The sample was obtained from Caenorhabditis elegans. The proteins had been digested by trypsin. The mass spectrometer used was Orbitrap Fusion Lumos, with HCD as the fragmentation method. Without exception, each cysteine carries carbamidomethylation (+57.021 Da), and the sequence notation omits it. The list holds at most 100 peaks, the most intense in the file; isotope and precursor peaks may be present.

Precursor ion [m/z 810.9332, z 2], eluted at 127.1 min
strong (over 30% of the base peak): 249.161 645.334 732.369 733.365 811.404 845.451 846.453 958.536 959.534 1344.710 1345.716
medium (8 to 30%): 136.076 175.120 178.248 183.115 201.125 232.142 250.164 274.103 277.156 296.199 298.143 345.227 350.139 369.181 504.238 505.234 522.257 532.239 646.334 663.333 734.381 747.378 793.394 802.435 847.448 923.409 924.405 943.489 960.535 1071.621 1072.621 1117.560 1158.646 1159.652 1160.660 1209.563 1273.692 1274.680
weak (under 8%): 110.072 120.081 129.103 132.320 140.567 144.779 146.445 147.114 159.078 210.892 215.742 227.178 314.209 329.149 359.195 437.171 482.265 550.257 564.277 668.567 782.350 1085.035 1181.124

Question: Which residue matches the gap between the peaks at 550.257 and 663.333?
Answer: The step is 113.076; leucine or isoleucine (L/I) has residue mass 113.084 and matches it.

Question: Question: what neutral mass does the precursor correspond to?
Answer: 1619.852 Da, which is the difference m/z − 1.00728 multiplied by 2.

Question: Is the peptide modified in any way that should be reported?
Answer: Yes, namely deamidation on N4.

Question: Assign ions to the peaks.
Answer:
175.120: y1 +R
232.142: y2 +G
345.227: y3 +I
645.334: y6 +GNE
732.369: y7 +S
845.451: y8 +L
958.536: y9 +L
1071.621: y10 +I
1158.646: y11 +S
1273.692: y12 +N(deam)
1344.710: y13 +A
277.156: b2 +LY
550.257: b5 +AN(deam)S
663.333: b6 +I
532.239: b5-H2O
249.161: a2
522.257: a5
183.115: SI-H2O internal
201.125: SI internal
227.178: IL internal
274.103: AN(deam)S internal
296.199: SIL-H2O internal
314.209: SIL internal
350.139: YAN(deam) internal
437.171: YAN(deam)S internal
136.076: imm(Y)
250.164: a2 isotope
646.334: y6 isotope
733.365: y7 isotope
846.453: y8 isotope
959.534: y9 isotope
960.535: y9 2nd isotope
1072.621: y10 isotope
1159.652: y11 isotope
1160.660: y11 2nd isotope
1345.716: y13 isotope

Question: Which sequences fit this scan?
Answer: LYAN(deam)SILLSGNEIGR
Certainty: 99%

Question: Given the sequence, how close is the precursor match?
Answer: Theoretical m/z = 810.9332, thus error = 0.0 ppm.

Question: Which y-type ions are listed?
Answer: y1, y2, y3, y6, y7, y8, y9, y10, y11, y12 and y13.